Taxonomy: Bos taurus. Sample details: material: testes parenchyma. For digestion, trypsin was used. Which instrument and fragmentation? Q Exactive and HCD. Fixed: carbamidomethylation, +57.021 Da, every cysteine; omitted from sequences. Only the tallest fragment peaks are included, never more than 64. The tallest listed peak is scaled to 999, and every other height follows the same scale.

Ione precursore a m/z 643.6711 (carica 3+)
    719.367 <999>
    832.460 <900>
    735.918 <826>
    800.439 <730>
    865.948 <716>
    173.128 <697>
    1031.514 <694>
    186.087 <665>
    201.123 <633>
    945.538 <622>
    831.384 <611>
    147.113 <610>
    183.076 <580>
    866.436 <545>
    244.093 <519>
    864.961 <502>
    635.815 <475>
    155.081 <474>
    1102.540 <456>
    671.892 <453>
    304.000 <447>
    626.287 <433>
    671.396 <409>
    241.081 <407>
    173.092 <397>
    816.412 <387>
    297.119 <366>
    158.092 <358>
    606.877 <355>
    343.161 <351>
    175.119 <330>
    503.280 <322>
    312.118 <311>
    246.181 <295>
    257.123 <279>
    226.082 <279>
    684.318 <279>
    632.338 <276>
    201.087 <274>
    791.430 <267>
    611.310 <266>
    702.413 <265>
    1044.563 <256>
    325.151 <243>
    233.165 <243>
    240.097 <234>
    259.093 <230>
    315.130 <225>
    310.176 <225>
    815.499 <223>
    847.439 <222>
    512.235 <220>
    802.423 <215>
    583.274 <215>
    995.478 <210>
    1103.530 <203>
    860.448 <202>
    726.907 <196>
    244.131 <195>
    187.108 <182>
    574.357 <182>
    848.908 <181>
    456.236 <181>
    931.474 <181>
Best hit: EAEEEEQRILQQSIVK (confident)
Modifications: none; Elemental formula: C81H137N23O31; Calculated monoisotopic mass: 1927.9851 Da; Cleavages seen: 10 of 15; From protein: Phosducin-like protein 3 (PDCL3, Q0VCW8); Organism: Bos taurus
Annotated peaks: 147.113: y1, 173.092: a2, 183.076: b2-18, 201.087: b2, 246.181: y2, 312.118: b3-18, 574.357: y5, 606.877: y10^2, 671.396: y11^2, 671.892: y11^2 13C, 702.413: y6, 726.907: y12-18^2, 735.918: y12^2, 791.430: y13-18^2, 800.439: y13^2, 815.499: y7, 864.961: y14^2
Another precursor seems to contribute: NAASLFTASDYK (2+), giving 186.087: b2, 257.123: b3, 310.176: y2, 512.235: y4, 583.274: y5, 684.318: y6, 831.384: y7, 1102.540: y10